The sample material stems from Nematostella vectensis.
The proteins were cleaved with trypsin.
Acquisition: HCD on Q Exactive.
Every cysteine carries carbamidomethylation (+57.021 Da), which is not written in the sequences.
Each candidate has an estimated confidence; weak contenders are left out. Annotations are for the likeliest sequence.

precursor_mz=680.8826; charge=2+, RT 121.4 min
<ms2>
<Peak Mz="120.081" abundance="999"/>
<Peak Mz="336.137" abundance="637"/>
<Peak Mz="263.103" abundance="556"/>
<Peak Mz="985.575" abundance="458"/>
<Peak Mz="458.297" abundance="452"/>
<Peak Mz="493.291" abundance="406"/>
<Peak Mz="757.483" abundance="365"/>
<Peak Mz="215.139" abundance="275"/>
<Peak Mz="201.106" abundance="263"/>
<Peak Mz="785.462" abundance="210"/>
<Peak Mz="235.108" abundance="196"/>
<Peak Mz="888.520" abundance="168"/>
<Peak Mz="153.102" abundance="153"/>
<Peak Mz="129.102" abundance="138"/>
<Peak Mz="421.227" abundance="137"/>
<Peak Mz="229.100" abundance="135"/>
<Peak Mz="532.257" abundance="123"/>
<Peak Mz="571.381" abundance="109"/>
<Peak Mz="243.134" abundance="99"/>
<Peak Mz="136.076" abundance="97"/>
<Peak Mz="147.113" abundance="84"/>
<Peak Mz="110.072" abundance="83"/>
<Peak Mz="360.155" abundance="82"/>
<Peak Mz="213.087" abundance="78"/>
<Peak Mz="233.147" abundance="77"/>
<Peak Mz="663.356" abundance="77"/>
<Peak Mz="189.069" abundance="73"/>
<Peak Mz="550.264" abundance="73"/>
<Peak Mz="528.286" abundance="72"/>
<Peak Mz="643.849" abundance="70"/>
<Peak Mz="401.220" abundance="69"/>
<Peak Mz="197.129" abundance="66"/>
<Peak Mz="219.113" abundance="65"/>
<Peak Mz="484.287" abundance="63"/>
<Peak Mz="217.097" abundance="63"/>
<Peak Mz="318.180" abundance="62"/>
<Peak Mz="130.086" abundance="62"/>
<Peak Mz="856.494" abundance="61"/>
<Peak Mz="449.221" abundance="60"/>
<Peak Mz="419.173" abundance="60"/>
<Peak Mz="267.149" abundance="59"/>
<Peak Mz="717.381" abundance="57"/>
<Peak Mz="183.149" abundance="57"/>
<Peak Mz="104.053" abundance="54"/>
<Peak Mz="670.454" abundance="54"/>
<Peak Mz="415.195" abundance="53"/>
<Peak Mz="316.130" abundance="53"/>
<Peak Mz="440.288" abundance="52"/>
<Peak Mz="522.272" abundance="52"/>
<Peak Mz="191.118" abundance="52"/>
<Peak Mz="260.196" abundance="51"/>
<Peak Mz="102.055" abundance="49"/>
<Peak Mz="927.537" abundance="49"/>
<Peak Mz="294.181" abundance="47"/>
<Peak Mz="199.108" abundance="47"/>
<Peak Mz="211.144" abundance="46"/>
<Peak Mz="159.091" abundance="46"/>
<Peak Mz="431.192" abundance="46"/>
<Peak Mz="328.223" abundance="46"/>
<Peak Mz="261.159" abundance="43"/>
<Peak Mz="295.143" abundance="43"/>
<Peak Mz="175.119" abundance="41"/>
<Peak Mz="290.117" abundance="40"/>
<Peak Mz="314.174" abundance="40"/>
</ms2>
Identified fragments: 147.113 -> y1, 260.196 -> y2, 458.297 -> y4, 571.381 -> y5, 670.454 -> y6, 757.483 -> y7, 888.520 -> y8, 985.575 -> y9, 493.291 -> y9++, 263.103 -> b2, 129.102 -> y1-H2O, 130.086 -> y1-NH3, 440.288 -> y4-H2O, 484.287 -> y9-H2O++, 235.108 -> a2, 183.149 -> internal LP-CO, 197.129 -> internal TI-H2O, 199.108 -> internal PT, 201.106 -> internal PM-CO, 211.144 -> internal LP, 215.139 -> internal TI, 229.100 -> internal PM, 316.130 -> internal PMS, 528.286 -> internal PMSVL, 104.053 -> immonium M, 120.081 -> immonium F
Interpretation: FDLPMSVLPTIK
Confidence: 0.99
Lower-ranked matches: none
PTMs: none
Calculated mass: 1359.7472 Da
Precursor error: +2.5 ppm
From protein: Probable glycerol kinase (NEMVEDRAFT_v1g213886, A7SKX9)
Residues: 222-233
Peptide ends: one end was not made by the enzyme